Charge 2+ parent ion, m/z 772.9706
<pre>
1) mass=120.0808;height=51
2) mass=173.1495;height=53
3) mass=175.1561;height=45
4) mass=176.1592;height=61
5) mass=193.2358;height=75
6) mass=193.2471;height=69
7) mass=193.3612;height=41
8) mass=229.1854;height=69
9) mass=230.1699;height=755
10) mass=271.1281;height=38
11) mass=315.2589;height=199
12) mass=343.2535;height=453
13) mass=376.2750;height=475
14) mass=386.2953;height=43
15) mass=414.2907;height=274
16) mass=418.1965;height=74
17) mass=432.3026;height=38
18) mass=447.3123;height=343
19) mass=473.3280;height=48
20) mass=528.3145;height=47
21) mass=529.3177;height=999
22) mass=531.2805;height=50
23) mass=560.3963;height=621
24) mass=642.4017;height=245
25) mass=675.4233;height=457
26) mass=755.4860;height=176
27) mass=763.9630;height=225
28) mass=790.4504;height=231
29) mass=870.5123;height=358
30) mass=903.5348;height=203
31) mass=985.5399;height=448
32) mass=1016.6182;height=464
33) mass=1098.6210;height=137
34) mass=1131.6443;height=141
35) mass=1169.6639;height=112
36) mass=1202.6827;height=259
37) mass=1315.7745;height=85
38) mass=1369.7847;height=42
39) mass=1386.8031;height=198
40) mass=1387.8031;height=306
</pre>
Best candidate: [+229.1629]-LADLLDDIAK[+229.1629]
Est. probability: 99%
Modified residues: a TMT 6/10/11-plex tag on the N-terminus and a TMT 6/10/11-plex tag on K10
Molecular formula: C64[13C]8H123N13[15N]2O21
Calculated mass: 1543.9227 Da
Matched intensity: 85%
Observed mass: 1543.927 Da
Order not fixed by the main ion series: none
Peaks accounted for: 230.17 tag ion, 315.26 a1, 343.25 b1, 376.28 y1, 386.30 a2, 414.29 b2, 447.31 y2, 529.32 b3, 560.40 y3, 642.40 b4, 675.42 y4, 755.49 b5, 763.96 prec-H2O++, 790.45 y5, 870.51 b6, 903.53 y6, 985.54 b7, 1016.62 y7, 1098.62 b8, 1131.64 y8, 1169.66 b9, 1202.68 y9

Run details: Organism(s): Oceanidesulfovibrio marinus. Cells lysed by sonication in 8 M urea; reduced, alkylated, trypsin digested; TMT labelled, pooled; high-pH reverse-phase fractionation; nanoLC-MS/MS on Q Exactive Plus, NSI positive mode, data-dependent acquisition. Sample details: run type: fraction series; strain: CS1; material: cells. Protease for the digest: trypsin. Instrument: Q Exactive Plus; fragmentation: HCD.